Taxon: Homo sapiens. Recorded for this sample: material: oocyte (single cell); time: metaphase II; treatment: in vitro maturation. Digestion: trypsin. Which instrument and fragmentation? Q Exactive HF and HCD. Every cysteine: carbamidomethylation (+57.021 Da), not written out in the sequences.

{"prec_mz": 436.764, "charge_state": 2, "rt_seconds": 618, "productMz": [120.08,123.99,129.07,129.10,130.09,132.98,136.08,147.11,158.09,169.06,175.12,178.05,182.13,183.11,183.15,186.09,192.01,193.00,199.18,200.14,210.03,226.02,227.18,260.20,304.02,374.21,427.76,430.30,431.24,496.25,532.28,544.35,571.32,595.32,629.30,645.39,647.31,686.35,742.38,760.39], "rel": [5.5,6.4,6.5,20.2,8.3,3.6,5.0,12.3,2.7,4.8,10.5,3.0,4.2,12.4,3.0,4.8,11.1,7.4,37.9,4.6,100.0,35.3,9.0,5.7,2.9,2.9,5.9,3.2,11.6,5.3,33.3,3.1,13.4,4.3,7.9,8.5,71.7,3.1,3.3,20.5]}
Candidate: QVTNAVLK
Probability correct: 0.90
PTMs: none
Molecular formula: C38H69N11O12
Bond coverage: 5 of 7
Protein match: Cullin-1 (CUL1, Q13616)
Organism: Homo sapiens
Residues the ladder does not order: Q1-V2, A5-V6
Labelled peaks: 129.10 -> y1-H2O, 130.09 -> y1-NH3, 147.11 -> y1, 200.14 -> a2, 260.20 -> y2, 427.76 -> precursor-H2O²⁺, 430.30 -> y4, 496.25 -> b5-H2O, 544.35 -> y5, 595.32 -> b6-H2O, 645.39 -> y6